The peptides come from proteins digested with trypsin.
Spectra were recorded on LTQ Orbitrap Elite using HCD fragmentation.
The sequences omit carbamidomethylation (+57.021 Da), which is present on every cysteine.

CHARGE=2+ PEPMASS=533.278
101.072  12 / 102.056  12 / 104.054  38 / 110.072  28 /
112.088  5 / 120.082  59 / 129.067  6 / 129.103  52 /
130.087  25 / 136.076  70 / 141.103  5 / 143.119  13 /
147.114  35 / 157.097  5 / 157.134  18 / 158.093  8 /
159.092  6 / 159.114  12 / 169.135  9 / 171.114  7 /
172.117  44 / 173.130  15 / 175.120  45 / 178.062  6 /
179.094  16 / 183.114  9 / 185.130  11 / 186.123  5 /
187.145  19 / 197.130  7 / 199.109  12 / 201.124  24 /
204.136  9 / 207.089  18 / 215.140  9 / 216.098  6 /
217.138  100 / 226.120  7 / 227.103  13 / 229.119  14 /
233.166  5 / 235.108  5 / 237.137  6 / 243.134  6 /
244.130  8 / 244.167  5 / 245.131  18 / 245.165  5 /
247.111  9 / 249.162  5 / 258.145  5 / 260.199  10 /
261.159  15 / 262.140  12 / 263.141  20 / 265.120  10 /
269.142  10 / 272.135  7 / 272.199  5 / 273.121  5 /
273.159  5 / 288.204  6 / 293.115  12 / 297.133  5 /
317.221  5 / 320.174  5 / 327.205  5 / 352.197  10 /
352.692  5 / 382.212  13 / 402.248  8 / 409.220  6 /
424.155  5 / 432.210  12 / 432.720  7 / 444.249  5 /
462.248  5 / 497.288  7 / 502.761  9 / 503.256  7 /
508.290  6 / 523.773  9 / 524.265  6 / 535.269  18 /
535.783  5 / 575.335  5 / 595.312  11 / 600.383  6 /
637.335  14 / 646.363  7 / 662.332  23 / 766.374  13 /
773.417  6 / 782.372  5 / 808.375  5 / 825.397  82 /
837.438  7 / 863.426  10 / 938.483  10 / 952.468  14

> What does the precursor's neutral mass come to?
M = (m/z − 1.00728) × 2 = 1064.541 Da.

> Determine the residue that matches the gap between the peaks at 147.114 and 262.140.
The distance between the peaks is 115.026, which fits the residue mass of aspartate (D), 115.027.

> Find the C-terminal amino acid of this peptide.
Lysine, i.e. K.

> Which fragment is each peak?
y1 +K 147.114, y2 +D 262.140, y5 +YGI 595.312, y7 +LE 837.438, y8 +D 952.468, b2 +ID 229.119, y1-H2O 129.103, y1-NH3 130.087, y2-H2O 244.130, a2 201.124, imm(E) 102.056, imm(Y) 136.076

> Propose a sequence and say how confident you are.
IDLEYGIDK
ID confidence: 0.99
Other candidates: none
Likely also present: LSPEEVFSR, 2+, precursor 532.28. Ions: y1 175.120, y3 409.220, y4 508.290, y5 637.335, y6 766.374, y7 863.426